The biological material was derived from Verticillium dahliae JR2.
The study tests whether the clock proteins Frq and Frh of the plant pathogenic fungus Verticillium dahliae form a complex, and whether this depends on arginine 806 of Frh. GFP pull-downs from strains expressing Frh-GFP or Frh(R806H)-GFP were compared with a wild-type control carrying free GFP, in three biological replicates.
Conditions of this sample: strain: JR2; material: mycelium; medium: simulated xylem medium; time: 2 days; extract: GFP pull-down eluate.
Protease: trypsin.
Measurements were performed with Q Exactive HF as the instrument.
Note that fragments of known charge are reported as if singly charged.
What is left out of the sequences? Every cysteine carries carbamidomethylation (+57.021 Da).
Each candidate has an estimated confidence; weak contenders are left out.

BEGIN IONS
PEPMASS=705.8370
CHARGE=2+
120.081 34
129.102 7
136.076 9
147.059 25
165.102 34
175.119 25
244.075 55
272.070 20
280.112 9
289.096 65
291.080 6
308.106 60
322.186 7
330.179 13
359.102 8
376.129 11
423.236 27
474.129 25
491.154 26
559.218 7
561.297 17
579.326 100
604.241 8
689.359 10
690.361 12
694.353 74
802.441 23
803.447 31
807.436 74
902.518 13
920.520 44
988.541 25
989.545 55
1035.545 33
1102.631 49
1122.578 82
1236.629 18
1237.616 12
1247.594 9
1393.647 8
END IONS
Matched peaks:
175.119,y1
322.186,y2
423.236,y3
579.326,y5
694.353,y6
807.436,y7
920.520,y8
1035.545,y9
1122.578,y10
1236.629,y11
289.096,b2
376.129,b3
491.154,b4
604.241,b5
902.518,y8-H2O
272.070,b2-NH3
359.102,b3-NH3
474.129,b4-NH3
147.059,a1
120.081,immonium F
What it could be:
- [+43.0058]-MNSDLLDGVTFR (speculative)
Precursor neutral mass: 1409.659 Da